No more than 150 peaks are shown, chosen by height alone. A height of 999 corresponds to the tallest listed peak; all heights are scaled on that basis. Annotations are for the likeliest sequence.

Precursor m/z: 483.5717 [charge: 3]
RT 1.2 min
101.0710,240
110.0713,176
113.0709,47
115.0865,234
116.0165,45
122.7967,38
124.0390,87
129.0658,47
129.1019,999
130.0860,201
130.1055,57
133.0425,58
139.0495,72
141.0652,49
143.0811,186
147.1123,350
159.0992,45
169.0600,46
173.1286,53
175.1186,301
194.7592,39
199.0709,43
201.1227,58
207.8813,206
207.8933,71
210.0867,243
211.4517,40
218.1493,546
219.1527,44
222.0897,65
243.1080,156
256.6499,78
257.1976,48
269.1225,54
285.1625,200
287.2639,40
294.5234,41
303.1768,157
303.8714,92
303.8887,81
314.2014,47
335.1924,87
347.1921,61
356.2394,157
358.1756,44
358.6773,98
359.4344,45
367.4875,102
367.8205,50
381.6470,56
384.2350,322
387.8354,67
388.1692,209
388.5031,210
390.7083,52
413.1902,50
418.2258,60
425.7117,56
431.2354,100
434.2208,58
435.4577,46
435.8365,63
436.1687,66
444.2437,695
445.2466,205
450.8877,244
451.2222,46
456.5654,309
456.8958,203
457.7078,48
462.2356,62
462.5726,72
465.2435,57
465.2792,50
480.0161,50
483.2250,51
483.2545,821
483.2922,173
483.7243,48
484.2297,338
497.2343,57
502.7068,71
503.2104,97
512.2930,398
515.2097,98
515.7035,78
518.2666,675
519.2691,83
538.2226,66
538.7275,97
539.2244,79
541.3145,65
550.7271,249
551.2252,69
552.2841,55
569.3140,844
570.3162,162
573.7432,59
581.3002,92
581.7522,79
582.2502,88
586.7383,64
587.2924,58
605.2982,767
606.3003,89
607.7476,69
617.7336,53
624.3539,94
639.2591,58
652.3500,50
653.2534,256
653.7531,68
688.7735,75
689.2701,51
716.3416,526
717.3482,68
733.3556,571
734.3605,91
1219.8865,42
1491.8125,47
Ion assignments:
mz,ion
175.1186,y1 +R
303.1768,y2 +Q
431.2354,y3 +Q
518.2666,y4 +S
605.2982,y5 +S
733.3556,y6 +Q
285.1625,b2 +RQ
384.2350,b3 +V
512.2930,b4 +Q
256.6499,b4^2
569.3140,b5 +G
358.6773,b6^2 +M[Oxidation]
587.2924,y5-18
358.1756,y6-18^2
552.2841,b5-17
652.3500,b6-64
457.7078,b8-17^2
356.2394,a3
462.2356,precursor-64^3
101.0710,imm. Q
462.5726,precursor-64^3 isotope
519.2691,y4 isotope
570.3162,b5 isotope
606.3003,y5 isotope
734.3605,y6 isotope
Candidate: RQVQGM[Oxidation]QSSQQR
Assignment confidence: 0.99
Modified residues: oxidation on M6
Monoisotopic mass: 1447.6950 Da
Intensity explained: 32%
Protein's organism: Homo sapiens
Neutral mass: 1447.693 Da

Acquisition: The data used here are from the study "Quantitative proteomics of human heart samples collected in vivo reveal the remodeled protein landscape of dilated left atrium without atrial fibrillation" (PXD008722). Sample from Homo sapiens. Conditions of this sample: material: right atrium biopsy; clinical group: mitral valve regurgitation; fraction: 2. Proteins were proteolysed with trypsin. Acquired on Q Exactive with HCD.